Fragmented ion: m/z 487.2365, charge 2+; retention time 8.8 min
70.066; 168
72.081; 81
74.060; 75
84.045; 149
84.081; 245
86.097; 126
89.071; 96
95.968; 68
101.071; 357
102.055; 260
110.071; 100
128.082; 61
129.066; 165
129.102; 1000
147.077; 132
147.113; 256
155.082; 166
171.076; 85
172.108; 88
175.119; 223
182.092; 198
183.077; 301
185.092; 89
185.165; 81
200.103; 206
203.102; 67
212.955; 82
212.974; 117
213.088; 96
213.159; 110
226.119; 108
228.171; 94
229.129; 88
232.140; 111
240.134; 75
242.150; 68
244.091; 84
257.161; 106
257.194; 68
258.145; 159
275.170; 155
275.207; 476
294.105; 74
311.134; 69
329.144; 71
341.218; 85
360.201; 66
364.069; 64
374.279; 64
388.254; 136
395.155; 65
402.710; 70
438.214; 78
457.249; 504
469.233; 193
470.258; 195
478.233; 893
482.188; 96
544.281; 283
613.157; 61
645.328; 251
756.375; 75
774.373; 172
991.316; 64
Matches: {"QAETSPQGR": "99%"}
Modifications: none
Chemical formula: C38H64N14O16
Error: -4.1 ppm
Matched intensity: 44%
Cleavages seen: 7 of 8
Measured neutral mass: 972.458 Da
Order not shown by the fragments: Q1-A2
Matched peaks: 175.12 -> y1; 232.14 -> y2; 360.20 -> y3; 457.25 -> y4; 229.13 -> y4^2; 544.28 -> y5; 645.33 -> y6; 774.37 -> y7; 200.10 -> b2; 329.14 -> b3; 756.38 -> y7-H2O; 182.09 -> b2-H2O; 183.08 -> b2-NH3; 311.13 -> b3-H2O; 101.07 -> a1; 172.11 -> a2; 478.23 -> prec-H2O^2; 70.07 -> immonium P; 74.06 -> immonium T; 84.05 -> immonium E-H2O; 102.06 -> immonium E

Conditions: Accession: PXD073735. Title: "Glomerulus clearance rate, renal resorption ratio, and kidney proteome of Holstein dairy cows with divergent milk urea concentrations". Material from Bos taurus was analysed. The sample: strain: German Holstein; material: kidney cortex and medulla; medium: total mixed ration, 15% crude protein. Enzymatic digestion was performed using trypsin. Source instrument: Q Exactive HF.